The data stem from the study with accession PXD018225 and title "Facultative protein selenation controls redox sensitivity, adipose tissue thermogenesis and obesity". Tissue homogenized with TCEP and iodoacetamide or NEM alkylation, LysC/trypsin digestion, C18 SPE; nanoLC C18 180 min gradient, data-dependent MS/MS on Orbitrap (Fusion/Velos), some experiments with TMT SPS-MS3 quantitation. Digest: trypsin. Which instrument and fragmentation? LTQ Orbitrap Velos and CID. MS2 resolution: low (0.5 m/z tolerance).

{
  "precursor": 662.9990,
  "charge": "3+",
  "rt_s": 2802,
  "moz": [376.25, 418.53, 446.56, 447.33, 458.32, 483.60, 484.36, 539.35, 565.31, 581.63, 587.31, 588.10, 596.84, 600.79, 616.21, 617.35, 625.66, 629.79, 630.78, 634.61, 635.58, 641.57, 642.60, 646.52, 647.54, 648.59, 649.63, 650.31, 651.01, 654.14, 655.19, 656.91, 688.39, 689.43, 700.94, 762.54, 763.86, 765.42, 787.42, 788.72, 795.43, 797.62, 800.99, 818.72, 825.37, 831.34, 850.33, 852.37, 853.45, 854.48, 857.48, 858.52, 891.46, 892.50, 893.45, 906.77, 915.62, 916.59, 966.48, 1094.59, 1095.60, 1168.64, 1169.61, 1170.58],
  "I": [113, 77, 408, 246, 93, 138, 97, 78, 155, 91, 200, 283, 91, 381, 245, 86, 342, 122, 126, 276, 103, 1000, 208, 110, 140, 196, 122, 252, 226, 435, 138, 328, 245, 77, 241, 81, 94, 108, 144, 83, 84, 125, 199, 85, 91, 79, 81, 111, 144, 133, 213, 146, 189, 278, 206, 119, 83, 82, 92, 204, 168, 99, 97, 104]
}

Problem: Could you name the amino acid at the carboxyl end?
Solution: It is arginine (R).

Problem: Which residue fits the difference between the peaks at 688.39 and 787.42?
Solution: Here the gap is 99.03, a match for valine (V) with its residue mass of 99.07.

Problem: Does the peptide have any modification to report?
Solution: Reportable modification: yes; N-ethylmaleimide on C6.

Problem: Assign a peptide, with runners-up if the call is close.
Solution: RPSANC[+125.0477]DPYAVTEAIVR
Confidence: almost certain
Next best: n/a

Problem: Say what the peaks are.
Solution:
m/z 641.57: b11-H2O 2+
m/z 600.79: b10 2+
m/z 656.91: parent-H2O 3+
m/z 650.31: b11 2+
m/z 688.39: y6
m/z 700.94: b12 2+
m/z 857.48: b15 2+
m/z 587.31: y5
m/z 800.99: b14 2+
m/z 565.31: b9 2+
m/z 787.42: y7
m/z 852.37: b7-NH3
m/z 765.42: b13 2+
m/z 458.32: y4
m/z 966.48: b8
m/z 788.72: y13 2+
m/z 689.43: y6 iso1

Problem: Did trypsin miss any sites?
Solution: The peptide contains none.

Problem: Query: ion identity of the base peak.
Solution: It is b11-H2O 2+ at m/z 641.57: the first 11 residues (RPSANCDPYAV), charge 2+ after loss of water.